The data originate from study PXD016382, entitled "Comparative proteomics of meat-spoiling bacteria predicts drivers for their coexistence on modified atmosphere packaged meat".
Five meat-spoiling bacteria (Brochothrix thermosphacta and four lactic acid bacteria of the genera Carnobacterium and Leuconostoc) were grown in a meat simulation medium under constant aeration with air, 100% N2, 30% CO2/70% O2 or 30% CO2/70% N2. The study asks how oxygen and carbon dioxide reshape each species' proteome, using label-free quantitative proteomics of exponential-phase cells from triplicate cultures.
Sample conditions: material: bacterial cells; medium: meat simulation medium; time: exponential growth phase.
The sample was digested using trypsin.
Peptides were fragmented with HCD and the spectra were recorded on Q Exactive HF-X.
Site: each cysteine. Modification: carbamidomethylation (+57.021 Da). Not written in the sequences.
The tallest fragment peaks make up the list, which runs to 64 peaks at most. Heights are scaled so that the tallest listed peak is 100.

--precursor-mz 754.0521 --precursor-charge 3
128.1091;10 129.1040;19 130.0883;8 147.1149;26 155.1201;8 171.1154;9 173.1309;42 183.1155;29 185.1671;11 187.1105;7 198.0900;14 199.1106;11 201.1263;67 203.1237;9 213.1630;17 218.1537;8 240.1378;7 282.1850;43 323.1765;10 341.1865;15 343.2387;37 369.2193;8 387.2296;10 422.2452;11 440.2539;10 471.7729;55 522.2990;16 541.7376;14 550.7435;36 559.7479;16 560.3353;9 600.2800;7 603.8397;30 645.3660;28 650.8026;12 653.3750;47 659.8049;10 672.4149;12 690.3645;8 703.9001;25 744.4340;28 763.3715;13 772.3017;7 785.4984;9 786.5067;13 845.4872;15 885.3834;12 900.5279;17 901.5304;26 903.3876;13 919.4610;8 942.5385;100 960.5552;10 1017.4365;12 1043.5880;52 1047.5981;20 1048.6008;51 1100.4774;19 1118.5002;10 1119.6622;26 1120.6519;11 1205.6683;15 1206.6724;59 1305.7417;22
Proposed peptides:
  EYGHESSINTVTPTVGQELAK (confident, 99%)
Formula: C97H154N26O36
Mass error: +14.4 ppm
Explained intensity: 45%
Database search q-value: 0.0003
Neutral mass: 2259.134 Da
Residues whose order the peaks leave open: E1-I8, G16-L19
Peak labels:
mz,ion
147.1149,y1
218.1537,y2
645.3660,y6
744.4340,y7
845.4872,y8
942.5385,y9
471.7729,y9++
1043.5880,y10
522.2990,y10++
903.3876,b8
1017.4365,b9
1118.5002,b10
559.7479,b10++
659.8049,b12++
129.1040,y1-H2O
130.0883,y1-NH3
201.1263,y2-NH3
772.3017,b7-H2O
885.3834,b8-H2O
1100.4774,b10-H2O
550.7435,b10-H2O++
600.2800,b11-H2O++
650.8026,b12-H2O++
171.1154,internal TP-CO
199.1106,internal TP
Likely interfering peptide: VTVSAFDINSKPVK, charge 2, m/z 752.93; its peaks: y3 343.2387, b4 387.2296, y6 672.4149, y7 785.4984, y8 900.5279, y9 1047.5981, y11 1205.6683